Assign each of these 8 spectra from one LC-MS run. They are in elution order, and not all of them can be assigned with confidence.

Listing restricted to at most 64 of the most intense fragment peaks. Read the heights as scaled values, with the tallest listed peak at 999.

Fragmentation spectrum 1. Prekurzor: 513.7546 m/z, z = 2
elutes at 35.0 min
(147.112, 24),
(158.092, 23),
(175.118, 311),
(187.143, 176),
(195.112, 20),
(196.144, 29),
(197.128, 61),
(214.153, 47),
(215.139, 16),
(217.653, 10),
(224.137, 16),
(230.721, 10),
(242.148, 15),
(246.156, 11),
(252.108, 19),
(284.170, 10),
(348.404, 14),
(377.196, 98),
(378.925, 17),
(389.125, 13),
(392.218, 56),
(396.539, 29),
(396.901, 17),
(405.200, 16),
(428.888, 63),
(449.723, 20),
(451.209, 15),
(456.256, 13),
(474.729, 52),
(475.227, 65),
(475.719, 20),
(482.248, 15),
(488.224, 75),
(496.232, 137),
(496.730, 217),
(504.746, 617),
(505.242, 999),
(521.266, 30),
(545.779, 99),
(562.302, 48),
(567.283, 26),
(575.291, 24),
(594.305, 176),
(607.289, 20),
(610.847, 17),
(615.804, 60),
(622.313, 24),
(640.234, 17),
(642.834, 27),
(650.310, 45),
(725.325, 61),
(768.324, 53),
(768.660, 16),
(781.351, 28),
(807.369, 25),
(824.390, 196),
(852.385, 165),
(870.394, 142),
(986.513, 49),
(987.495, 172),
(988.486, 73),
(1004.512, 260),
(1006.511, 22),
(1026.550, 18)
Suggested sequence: QLKEEMAR with a sodium ion in place of a proton (+21.982 Da) (unlocalised)
Estimated confidence: probable
Ion assignments:
158.09 → y1-NH3
175.12 → y1
214.15 → a2
224.14 → b2-H2O
242.15 → b2
246.16 → y2
377.20 → y3
449.72 → y7(2+)
488.22 → y4-H2O
504.75 → p-H2O(2+)
505.24 → p-NH3(2+)
521.27 → b4
622.31 → a5
640.23 → y5-NH3
650.31 → b5
768.32 → y6-NH3
781.35 → b6
824.39 → a7
852.39 → b7

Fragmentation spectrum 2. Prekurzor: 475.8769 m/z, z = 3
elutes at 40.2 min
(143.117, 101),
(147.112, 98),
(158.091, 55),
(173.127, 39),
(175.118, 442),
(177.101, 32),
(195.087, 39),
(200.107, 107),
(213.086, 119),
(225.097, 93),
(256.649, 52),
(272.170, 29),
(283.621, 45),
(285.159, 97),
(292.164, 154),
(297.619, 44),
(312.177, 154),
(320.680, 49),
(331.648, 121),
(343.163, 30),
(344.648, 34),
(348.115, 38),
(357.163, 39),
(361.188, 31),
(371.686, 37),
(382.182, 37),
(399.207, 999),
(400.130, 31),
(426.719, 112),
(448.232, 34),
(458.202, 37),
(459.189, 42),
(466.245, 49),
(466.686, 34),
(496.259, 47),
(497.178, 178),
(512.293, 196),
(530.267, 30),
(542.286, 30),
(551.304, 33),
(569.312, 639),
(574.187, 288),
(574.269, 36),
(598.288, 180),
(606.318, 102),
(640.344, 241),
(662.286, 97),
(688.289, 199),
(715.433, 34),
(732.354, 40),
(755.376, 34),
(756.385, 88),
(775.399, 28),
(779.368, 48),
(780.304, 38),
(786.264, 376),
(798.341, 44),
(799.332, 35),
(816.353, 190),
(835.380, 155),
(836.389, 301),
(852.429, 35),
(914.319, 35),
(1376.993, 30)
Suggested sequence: KYS(ph)DPDAGLSHR
Estimated confidence: secure
Ion assignments:
158.09 → y1-NH3
175.12 → y1
200.11 → y3(2+)
213.09 → int DP
225.10 → int SH
256.65 → y4(2+)
285.16 → y5(2+)
292.16 → b2
312.18 → y2
320.68 → y6(2+)
344.65 → b6-H3PO4(2+)
361.19 → b3-H3PO4
382.18 → y3-NH3
399.21 → y3
426.72 → y8(2+)
512.29 → y4
551.30 → y5-H2O
569.31 → y5
574.19 → b4
640.34 → y6
688.29 → b6-H3PO4
755.38 → y7
786.26 → b6
816.35 → b8-H3PO4
852.43 → y8
914.32 → b8

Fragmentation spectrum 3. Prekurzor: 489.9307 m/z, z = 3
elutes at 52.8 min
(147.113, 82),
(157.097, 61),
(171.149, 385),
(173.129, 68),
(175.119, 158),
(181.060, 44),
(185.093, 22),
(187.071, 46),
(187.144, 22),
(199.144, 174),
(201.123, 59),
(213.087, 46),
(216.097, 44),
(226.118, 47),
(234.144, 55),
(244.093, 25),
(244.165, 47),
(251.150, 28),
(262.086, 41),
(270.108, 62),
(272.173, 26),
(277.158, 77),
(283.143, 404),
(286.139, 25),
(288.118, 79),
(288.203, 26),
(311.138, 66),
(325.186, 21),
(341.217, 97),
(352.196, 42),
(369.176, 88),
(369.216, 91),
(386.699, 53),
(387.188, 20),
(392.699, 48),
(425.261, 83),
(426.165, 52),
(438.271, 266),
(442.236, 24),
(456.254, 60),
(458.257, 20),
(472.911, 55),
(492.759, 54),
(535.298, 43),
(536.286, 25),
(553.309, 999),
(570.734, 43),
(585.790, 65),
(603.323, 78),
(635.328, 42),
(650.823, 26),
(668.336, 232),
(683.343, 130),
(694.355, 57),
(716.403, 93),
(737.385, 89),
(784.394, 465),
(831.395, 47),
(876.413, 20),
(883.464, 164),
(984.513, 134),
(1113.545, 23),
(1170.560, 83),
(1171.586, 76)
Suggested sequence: VVVGETVTEEHLR
Estimated confidence: secure
Ion assignments:
171.15 → a2
175.12 → y1
199.14 → b2
270.11 → int GET-H2O
286.14 → int VGE
288.12 → int GET
288.20 → y2
387.19 → int VGET
392.70 → y6(2+)
425.26 → y3
442.24 → y7(2+)
492.76 → y8(2+)
536.29 → y4-H2O
585.79 → y10(2+)
635.33 → y11(2+)
683.34 → y5
784.39 → y6
883.46 → y7
984.51 → y8
1113.55 → y9
1170.56 → y10

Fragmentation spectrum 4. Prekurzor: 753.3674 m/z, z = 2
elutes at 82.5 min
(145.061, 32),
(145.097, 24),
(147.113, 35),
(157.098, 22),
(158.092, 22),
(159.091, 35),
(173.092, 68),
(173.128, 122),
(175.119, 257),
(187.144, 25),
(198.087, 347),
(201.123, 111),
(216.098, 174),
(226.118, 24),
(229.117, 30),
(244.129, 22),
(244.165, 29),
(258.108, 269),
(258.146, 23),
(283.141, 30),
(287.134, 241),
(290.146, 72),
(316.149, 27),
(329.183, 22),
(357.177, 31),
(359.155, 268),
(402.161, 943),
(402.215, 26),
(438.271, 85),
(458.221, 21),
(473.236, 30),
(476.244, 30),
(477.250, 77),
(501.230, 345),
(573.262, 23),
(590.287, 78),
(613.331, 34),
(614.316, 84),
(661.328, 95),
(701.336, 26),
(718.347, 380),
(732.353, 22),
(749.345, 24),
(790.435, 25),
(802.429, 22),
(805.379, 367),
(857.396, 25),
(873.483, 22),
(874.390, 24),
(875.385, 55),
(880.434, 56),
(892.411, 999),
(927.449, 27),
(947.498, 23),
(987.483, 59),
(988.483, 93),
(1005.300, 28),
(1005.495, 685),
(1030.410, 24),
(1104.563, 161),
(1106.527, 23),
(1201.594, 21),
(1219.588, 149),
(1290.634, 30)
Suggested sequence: (carb)-TAADVLSSGANSVDR
Estimated confidence: probable
Ion assignments:
145.06 → b1
158.09 → y1-NH3
173.13 → int LS-CO
175.12 → y1
198.09 → b2-H2O
201.12 → int LS
216.10 → b2
258.11 → int AAD
287.13 → b3
290.15 → y2
357.18 → int AADV
402.16 → b4
473.24 → a5
476.24 → y4
501.23 → b5
573.26 → y5-NH3
590.29 → y5
614.32 → b6
661.33 → y6
718.35 → y7
805.38 → y8
875.39 → y9-NH3
892.41 → y9
987.48 → y10-H2O
1005.50 → y10
1104.56 → y11
1219.59 → y12
1290.63 → y13

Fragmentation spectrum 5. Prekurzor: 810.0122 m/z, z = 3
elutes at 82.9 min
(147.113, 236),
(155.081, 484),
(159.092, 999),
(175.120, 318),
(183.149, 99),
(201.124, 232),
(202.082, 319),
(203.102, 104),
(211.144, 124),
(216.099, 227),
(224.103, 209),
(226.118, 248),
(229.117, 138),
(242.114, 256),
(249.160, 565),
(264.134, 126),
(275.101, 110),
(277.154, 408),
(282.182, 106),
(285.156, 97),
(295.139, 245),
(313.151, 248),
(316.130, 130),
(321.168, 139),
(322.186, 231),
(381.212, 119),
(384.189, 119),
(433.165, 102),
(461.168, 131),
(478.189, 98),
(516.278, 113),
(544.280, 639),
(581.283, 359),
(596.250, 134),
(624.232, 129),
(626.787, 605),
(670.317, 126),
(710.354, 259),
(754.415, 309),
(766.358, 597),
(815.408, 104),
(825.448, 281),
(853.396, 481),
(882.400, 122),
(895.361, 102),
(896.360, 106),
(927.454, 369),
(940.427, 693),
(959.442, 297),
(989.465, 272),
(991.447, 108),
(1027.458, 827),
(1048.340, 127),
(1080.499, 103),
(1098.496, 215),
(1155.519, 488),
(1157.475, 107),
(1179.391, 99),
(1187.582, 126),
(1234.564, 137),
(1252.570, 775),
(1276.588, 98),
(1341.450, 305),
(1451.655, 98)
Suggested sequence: QYDAYGSAGFDPGASSSGQGYWR isolated at M+1
Estimated confidence: probable
Ion assignments:
155.08 → int PG
159.09 → imm(W)
175.12 → y1
216.10 → int GSA
226.12 → int PGA
264.13 → a2
275.10 → b2-NH3
313.15 → int PGAS
461.17 → b4-NH3
478.19 → b4
581.28 → y4
624.23 → b5-NH3
626.79 → y12(2+)
766.36 → y6
853.40 → y7
895.36 → b9-H2O
896.36 → b9-H2O M+1
940.43 → y8
1027.46 → y9
1098.50 → y10
1155.52 → y11
1234.56 → y12-H2O
1252.57 → y12

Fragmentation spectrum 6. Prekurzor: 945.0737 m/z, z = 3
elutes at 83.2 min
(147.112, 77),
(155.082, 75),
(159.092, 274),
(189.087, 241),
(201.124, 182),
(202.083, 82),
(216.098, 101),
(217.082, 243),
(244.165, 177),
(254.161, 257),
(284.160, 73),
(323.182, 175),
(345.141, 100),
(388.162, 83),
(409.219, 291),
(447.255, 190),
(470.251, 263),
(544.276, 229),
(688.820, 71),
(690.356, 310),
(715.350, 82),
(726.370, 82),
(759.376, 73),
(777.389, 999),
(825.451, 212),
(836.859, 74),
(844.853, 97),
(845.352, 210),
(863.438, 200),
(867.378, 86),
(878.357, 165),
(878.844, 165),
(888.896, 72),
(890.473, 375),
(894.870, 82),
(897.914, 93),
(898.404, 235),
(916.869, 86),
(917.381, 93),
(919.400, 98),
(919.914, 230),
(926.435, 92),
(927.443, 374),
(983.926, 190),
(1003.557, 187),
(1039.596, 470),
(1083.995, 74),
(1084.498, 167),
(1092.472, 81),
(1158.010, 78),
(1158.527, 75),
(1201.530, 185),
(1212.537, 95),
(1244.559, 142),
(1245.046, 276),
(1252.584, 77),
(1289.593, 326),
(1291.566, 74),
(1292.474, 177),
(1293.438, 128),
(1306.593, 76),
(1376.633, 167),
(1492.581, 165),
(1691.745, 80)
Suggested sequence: SEQSSM(ox)SIEFGQ(deam)ESPEHSLAMDFSR
Estimated confidence: favoured
Ion assignments:
189.09 → a2
217.08 → b2
345.14 → b3
409.22 → y3
688.82 → y12(2+)
919.91 → y16(2+)
926.44 → y8
1084.50 → y19(2+)
1158.01 → y20(2+)
1201.53 → y21(2+)
1245.05 → y22(2+)
1289.59 → y11
1376.63 → y12
1691.75 → y15

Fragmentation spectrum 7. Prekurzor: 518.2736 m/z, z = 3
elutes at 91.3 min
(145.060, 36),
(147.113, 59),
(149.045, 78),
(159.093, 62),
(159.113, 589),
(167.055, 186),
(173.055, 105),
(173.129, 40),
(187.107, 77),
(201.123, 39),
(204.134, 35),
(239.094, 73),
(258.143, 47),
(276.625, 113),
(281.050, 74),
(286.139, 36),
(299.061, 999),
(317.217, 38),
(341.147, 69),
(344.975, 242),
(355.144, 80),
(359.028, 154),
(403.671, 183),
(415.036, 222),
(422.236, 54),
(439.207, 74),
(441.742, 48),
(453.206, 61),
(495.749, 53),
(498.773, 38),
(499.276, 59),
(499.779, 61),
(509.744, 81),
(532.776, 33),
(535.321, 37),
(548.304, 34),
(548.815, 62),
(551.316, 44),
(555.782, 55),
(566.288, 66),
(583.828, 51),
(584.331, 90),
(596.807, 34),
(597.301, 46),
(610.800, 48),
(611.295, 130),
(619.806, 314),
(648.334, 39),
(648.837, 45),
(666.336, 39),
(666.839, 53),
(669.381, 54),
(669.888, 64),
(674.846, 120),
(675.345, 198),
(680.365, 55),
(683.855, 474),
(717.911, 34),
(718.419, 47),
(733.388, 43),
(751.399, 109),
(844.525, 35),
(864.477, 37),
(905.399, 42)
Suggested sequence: SVGNAIEPVILFQK, carrying a calcium ion in place of two protons (+37.947 Da) at an undetermined site
Estimated confidence: probable
Ion assignments:
147.11 → y1
159.11 → a2
187.11 → b2
258.14 → y2-NH3
341.15 → b4-NH3
422.24 → y3
535.32 → y4
674.85 → y12-H2O(2+)
675.35 → y12-NH3(2+)
683.86 → y12(2+)
733.39 → y13(2+)
844.53 → y7
905.40 → b9

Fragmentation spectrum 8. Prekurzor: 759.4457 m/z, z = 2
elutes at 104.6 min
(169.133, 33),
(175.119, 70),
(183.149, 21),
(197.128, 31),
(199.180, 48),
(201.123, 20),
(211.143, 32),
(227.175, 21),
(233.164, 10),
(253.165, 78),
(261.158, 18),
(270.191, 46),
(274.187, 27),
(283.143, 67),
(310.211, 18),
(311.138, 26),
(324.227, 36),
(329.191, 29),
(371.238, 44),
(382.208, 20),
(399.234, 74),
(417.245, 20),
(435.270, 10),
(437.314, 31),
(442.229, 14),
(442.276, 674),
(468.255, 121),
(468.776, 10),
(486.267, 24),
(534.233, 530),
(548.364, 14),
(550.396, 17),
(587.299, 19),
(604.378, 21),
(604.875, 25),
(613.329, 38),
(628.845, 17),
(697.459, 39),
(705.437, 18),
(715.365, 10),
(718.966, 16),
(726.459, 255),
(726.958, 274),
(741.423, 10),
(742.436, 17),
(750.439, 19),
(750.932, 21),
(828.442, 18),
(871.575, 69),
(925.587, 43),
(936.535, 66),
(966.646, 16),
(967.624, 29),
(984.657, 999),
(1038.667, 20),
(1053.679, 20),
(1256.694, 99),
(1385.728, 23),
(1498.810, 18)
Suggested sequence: LREC(diox)LPLIIFLR
Estimated confidence: probable
Ion assignments:
175.12 → y1
183.15 → int LP-CO
199.18 → int LI-CO
211.14 → int LP
227.18 → int LI
233.16 → int IF-CO
253.17 → b2-NH3
261.16 → int IF
270.19 → b2
324.23 → int LPL
371.24 → a3
382.21 → b3-NH3
399.23 → b3
435.27 → y3
437.31 → int LPLI
534.23 → b4
697.46 → int PLIIFL
750.44 → p-H2O(2+)
750.93 → p-NH3(2+)
871.58 → y7
967.62 → y8-NH3
984.66 → y8

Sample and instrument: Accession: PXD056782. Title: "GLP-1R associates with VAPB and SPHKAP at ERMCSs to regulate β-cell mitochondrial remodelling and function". Biological source: Rattus norvegicus. Sample details: material: beta cell line (insulinoma cells); extract: anti-FLAG co-immunoprecipitate, on-bead tryptic digest. The protease here was trypsin. Mass spectrometer: Q Exactive. Fragmentation method: HCD.